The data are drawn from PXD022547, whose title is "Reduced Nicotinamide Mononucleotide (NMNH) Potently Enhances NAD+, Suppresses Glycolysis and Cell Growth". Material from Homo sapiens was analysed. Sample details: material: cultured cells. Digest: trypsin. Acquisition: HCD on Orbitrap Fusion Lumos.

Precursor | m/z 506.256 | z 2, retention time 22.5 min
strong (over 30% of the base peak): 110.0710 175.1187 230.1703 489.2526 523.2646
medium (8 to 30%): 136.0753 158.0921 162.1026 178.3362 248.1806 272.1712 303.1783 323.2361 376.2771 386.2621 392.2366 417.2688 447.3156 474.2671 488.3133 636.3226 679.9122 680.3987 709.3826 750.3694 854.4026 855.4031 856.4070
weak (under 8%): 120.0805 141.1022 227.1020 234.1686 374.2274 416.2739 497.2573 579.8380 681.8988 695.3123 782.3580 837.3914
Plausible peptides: {"(tmt)-DGSFNSR": "fair, 80%"}
Annotation: 230.1703 [cleaved tag]; 523.2646 [y4]; 489.2526 [b3]; 175.1187 [y1]; 158.0921 [y1-17]; 750.3694 [b5]; 636.3226 [b4]; 497.2573 [parent-18^2]; 120.0805 [imm(F)]; 837.3914 [b6]; 374.2274 [a2]